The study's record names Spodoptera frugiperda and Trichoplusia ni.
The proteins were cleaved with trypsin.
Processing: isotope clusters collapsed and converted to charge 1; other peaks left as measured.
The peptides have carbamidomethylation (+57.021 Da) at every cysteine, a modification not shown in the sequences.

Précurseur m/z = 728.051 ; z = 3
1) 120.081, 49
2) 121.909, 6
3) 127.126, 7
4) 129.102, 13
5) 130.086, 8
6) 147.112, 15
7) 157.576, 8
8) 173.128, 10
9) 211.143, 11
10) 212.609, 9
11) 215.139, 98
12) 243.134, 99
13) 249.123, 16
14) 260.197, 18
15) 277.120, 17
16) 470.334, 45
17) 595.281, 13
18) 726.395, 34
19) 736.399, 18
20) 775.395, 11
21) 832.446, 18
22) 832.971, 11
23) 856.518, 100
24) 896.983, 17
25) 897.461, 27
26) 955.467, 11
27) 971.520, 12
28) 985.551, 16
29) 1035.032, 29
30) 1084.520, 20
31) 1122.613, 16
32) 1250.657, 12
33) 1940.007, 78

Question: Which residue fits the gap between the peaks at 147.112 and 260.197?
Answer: Spacing 113.085 -> leucine or isoleucine (L/I), residue mass 113.084.

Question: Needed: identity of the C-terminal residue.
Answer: K = lysine.

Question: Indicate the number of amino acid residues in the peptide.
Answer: Number of residues: 19.

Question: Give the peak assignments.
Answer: 147.112 -> y1 +K; 260.197 -> y2 +L; 470.334 -> y4 +PI; 856.518 -> y8; 985.551 -> y9 +E; 1122.613 -> y10 +H; 1250.657 -> y11 +Q; 832.446 -> y15++; 896.983 -> y16++ +E; 1940.007 -> y17 +F; 1035.032 -> y18++ +E; 243.134 -> b2 +IE; 129.102 -> y1-H2O; 130.086 -> y1-NH3; 215.139 -> a2; 211.143 -> int(PI); 249.123 -> int(EF-CO); 277.120 -> int(EF); 120.081 -> imm. F

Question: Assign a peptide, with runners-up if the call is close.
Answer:
1) IEFENVSIQHEPTSTPILK: 99%